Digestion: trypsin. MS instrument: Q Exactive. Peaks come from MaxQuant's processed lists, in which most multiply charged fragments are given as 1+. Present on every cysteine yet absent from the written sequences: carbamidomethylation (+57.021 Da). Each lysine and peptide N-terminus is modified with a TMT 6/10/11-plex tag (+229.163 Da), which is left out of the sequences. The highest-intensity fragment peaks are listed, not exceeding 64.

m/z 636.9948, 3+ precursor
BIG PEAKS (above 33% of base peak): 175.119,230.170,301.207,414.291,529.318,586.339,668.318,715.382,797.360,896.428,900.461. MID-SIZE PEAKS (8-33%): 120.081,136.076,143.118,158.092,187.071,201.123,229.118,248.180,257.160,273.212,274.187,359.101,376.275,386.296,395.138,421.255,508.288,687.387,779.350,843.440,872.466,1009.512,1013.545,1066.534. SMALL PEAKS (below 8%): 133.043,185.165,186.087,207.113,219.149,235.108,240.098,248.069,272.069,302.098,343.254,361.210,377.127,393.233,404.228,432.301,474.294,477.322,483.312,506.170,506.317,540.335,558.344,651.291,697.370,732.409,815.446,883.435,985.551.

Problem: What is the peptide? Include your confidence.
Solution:
  ALN[+0.9840]GEQGIVECSFVR: 0.99

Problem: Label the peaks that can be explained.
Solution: y1 +R at 175.119, y2 +V at 274.187, y3 +F at 421.255, y4 +S at 508.288, y5 +C at 668.318, y6 +E at 797.360, y7 +V at 896.428, y8 +I at 1009.512, y9 +G at 1066.534, b1 +A at 301.207, b2 +L at 414.291, b3 +N[+0.9840] at 529.318, b4 +G at 586.339, b5 +E at 715.382, b6 +Q at 843.440, b7 +G at 900.461, b8 +I at 1013.545, y1-NH3 at 158.092, y2-NH3 at 257.160, y3-NH3 at 404.228, y5-NH3 at 651.291, y6-H2O at 779.350, b5-H2O at 697.370, b7-NH3 at 883.435, a1 at 273.212, a2 at 386.296, a4 at 558.344, a5 at 687.387, a6 at 815.446, a7 at 872.466, a8 at 985.551, int. QG at 186.087, int. GE at 187.071, int. LN[+0.9840]-CO at 201.123, int. SF-CO at 207.113, int. LN[+0.9840] at 229.118, int. SF at 235.108, int. CS at 248.069, int. N[+0.9840]GE at 302.098, int. CSF-H2O at 377.127, int. CSF at 395.138, immonium F at 120.081, immonium C(cam) at 133.043, tag ion at 230.170

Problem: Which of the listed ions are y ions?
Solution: y1, y2, y3, y4, y5, y6, y7, y8 and y9.